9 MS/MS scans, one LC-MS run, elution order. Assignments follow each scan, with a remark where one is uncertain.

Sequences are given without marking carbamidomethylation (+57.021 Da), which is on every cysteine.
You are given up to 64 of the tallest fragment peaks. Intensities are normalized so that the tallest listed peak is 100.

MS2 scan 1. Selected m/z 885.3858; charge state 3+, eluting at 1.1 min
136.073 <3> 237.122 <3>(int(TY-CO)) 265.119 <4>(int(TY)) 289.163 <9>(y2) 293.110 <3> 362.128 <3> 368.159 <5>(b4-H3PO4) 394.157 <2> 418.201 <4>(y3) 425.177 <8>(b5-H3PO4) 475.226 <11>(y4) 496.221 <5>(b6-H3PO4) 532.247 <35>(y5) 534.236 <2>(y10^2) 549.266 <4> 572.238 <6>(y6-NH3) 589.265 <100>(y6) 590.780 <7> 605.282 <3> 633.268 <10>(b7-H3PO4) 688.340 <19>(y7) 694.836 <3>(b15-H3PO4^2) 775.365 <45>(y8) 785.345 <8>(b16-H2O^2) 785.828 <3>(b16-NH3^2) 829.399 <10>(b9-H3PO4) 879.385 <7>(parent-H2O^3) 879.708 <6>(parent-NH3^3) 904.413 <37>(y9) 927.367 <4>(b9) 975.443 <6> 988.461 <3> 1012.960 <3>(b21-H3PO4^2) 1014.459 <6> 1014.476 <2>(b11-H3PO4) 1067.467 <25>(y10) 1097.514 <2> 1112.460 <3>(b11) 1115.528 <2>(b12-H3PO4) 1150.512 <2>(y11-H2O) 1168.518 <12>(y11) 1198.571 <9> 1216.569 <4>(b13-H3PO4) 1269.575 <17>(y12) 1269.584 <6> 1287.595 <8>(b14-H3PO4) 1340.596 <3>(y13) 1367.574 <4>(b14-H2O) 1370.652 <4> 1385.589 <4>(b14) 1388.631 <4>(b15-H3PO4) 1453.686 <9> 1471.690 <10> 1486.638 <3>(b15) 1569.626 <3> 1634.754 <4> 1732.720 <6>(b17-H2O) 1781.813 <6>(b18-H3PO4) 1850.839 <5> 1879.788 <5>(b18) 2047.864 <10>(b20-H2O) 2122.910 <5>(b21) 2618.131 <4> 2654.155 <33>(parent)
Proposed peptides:
- (ac)-S(ph)GAQGAHPVGQTTATTYESVGGGENR [0.99]
Molecular formula: C105H165N34O45P
Precursor neutral mass: 2653.136 Da

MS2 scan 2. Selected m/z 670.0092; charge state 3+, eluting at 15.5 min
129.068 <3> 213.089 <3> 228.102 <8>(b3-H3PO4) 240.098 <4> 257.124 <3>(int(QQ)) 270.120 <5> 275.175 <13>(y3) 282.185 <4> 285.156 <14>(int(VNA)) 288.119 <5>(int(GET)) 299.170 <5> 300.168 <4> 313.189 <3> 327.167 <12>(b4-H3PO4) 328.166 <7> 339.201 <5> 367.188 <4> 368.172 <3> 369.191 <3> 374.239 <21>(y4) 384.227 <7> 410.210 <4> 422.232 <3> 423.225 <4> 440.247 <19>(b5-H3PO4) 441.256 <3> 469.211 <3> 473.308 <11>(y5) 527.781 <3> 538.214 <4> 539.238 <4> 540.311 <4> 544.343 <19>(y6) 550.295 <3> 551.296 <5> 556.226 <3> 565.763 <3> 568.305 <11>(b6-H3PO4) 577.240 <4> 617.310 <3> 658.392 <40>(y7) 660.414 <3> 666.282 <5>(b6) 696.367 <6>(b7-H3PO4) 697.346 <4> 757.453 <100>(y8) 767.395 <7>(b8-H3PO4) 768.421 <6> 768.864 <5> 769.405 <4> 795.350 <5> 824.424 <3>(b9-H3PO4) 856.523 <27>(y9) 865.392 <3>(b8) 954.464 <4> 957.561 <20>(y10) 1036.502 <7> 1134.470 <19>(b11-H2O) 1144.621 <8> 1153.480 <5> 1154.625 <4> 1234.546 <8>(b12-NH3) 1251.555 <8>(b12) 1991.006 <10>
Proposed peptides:
- TGS(ph)VLQQAGETVVNAVVGAK [0.60]
- T(ph)GSVLQQAGETVVNAVVGAK [0.35]
Same sequence; the site is what is uncertain.
Precursor neutral mass: 2007.006 Da

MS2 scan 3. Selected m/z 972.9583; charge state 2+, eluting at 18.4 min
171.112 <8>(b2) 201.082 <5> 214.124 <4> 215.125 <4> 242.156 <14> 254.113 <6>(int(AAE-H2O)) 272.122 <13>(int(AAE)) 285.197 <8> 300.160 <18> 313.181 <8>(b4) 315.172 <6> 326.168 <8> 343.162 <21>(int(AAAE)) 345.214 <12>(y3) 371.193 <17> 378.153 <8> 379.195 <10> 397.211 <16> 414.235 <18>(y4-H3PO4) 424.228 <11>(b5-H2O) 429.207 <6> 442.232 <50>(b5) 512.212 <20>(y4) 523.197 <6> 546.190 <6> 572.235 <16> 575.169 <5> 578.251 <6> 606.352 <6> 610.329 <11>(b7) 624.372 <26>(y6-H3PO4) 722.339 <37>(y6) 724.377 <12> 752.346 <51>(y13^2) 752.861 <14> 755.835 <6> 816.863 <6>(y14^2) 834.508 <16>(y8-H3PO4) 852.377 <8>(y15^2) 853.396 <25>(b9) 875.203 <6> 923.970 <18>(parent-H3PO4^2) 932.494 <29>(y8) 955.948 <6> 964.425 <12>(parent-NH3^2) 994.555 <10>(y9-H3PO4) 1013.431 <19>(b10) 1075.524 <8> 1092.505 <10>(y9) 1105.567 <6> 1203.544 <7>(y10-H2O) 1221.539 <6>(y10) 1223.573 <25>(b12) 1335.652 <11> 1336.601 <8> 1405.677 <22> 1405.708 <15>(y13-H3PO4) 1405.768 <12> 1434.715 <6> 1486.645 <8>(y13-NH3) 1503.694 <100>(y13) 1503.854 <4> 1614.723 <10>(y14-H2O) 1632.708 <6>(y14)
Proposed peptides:
- VAAAEPANECPLPIS(ph)PTK [0.90]
- VAAAEPANECPLPISPT(ph)K [0.10]
Same sequence; the site is what is uncertain.
Molecular formula: C81H134N21O30PS
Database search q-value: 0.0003
Precursor neutral mass: 1943.902 Da

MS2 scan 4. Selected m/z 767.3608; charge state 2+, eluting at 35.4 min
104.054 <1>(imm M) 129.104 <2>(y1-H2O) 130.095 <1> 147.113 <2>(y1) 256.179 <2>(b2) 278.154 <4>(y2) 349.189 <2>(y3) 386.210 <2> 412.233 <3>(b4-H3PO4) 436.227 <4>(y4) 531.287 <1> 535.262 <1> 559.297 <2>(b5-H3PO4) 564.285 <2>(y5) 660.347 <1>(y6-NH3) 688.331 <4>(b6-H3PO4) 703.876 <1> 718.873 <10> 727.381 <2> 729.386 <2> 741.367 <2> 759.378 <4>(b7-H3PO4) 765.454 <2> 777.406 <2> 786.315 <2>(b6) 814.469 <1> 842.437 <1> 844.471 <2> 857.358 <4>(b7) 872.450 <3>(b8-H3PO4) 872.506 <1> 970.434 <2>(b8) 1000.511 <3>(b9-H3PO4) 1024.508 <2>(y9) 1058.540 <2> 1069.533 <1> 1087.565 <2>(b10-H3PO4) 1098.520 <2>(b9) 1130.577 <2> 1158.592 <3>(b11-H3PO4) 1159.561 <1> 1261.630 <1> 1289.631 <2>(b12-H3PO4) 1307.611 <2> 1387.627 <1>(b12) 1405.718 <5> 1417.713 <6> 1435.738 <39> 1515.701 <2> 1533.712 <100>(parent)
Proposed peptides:
- RVSS(ph)FEALQSAMK [0.55]
- RVS(ph)SFEALQSAMK [0.40]
Same sequence; the site is what is uncertain.
Precursor neutral mass: 1532.707 Da

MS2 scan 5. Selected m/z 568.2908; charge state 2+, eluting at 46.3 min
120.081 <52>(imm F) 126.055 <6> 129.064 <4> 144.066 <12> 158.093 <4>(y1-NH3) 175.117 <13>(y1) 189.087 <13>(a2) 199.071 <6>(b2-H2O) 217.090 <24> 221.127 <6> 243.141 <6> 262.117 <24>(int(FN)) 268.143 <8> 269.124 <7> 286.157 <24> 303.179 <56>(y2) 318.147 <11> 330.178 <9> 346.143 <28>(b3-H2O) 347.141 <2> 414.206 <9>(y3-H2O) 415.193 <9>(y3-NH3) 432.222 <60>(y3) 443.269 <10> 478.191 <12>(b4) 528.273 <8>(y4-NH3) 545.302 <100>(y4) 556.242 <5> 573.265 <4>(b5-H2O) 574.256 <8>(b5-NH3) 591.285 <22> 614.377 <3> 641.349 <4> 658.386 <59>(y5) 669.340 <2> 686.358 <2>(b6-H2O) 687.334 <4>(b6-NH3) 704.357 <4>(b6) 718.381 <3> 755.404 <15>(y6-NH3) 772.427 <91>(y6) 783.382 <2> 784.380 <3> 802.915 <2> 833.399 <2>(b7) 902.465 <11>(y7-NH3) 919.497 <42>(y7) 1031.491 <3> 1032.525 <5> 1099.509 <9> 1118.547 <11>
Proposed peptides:
- DTFNLLEQR [0.90]
Molecular formula: C49H78N14O17
Precursor neutral mass: 1134.567 Da

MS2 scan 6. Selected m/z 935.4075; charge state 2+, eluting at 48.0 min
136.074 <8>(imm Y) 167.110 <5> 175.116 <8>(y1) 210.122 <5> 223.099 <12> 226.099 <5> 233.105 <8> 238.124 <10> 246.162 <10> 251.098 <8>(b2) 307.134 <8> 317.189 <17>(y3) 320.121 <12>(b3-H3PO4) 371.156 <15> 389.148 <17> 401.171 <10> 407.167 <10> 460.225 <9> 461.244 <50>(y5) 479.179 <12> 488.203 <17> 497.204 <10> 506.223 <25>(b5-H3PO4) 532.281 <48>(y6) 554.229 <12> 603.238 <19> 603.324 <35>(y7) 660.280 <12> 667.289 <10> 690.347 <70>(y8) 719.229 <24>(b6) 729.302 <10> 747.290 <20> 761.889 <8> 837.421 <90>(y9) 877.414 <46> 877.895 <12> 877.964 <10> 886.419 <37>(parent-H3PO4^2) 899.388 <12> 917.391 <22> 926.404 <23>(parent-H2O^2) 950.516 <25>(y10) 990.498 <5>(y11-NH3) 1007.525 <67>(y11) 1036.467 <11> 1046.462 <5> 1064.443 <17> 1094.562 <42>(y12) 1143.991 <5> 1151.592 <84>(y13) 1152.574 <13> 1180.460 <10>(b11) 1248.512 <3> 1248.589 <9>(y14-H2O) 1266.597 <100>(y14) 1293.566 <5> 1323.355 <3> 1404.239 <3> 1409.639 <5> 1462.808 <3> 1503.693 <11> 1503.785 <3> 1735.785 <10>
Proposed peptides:
- YSS(ph)SVDGSGLFSAAGSAAR [0.50]
- YSSS(ph)VDGSGLFSAAGSAAR [0.40]
- YS(ph)SSVDGSGLFSAAGSAAR [0.05]
Same sequence; the site is what is uncertain.
Precursor neutral mass: 1868.800 Da

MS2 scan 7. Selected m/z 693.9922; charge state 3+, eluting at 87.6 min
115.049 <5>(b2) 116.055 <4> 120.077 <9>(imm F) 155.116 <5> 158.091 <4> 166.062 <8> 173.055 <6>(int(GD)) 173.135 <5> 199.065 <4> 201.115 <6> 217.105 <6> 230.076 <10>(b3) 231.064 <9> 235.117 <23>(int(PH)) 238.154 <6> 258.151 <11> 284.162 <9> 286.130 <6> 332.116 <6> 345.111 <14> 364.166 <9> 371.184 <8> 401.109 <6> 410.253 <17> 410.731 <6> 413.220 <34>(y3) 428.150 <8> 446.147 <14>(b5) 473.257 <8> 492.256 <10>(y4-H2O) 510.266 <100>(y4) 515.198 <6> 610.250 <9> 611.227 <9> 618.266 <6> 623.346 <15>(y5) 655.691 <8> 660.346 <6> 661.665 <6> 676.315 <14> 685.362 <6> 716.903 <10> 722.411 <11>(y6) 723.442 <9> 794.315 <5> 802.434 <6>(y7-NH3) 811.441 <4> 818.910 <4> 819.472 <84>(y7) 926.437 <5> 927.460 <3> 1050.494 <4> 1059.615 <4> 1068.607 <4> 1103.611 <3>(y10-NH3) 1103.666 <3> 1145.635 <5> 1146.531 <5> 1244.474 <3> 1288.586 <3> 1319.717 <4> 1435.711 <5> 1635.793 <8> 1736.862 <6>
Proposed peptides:
- GGDDTSIFS(ph)TSLPVLPHEK [0.35]
- GGDDTSIFSTS(ph)LPVLPHEK [0.25]
- GGDDTSIFST(ph)SLPVLPHEK [0.20]
- GGDDTS(ph)IFSTSLPVLPHEK [0.10]
Same sequence; the site is what is uncertain.
Precursor neutral mass: 2078.955 Da

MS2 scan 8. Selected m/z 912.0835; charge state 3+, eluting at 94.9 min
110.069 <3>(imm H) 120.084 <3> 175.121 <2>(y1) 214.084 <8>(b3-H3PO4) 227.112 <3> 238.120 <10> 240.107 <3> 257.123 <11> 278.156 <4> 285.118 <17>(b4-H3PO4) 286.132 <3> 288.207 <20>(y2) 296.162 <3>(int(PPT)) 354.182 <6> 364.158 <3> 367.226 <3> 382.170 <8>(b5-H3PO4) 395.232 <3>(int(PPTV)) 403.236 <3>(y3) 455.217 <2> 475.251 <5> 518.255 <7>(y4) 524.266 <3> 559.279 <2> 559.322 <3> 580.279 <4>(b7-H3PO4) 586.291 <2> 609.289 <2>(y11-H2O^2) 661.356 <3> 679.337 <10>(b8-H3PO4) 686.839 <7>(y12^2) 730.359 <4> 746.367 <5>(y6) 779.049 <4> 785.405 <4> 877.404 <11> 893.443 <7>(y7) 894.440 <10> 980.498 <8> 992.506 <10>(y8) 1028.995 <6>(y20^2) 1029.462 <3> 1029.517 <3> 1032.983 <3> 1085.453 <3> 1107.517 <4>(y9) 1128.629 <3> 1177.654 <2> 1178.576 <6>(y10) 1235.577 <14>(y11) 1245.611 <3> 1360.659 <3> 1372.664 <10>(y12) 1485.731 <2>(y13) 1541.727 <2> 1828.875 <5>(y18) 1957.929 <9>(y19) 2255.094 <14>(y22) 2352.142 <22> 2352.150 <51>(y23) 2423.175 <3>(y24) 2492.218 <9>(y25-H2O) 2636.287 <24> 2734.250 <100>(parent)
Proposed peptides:
- S(ph)GSAPPTVEGSAGALHGADVFLDDDLR [0.65]
- SGS(ph)APPTVEGSAGALHGADVFLDDDLR [0.30]
Same sequence; the site is what is uncertain.
Precursor neutral mass: 2733.229 Da

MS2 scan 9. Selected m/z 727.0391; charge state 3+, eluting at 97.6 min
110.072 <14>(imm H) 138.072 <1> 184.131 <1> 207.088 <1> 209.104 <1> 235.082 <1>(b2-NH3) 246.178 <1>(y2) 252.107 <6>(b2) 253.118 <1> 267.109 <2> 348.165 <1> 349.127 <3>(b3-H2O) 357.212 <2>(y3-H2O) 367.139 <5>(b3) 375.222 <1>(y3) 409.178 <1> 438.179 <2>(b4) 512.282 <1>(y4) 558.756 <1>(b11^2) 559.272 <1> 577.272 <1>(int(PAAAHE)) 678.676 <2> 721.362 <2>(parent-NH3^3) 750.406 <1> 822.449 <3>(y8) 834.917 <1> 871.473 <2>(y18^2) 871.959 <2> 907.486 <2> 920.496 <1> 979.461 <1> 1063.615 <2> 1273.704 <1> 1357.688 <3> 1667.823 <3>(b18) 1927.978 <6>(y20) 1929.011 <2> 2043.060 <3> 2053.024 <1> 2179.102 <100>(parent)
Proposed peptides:
- HNDAPGVRPGDLGAPAAAHEVK [0.90]
Molecular formula: C93H147N31O30
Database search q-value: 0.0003
Precursor neutral mass: 2178.095 Da

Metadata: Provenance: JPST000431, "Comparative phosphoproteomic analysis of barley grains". Experimental condition: organism: Hordeum vulgare; material: seed embryo; extract: phosphopeptide enrichment (HAMMOC). Enzyme used for proteolysis: trypsin. The mass spectrometer used for acquisition was TripleTOF 5600.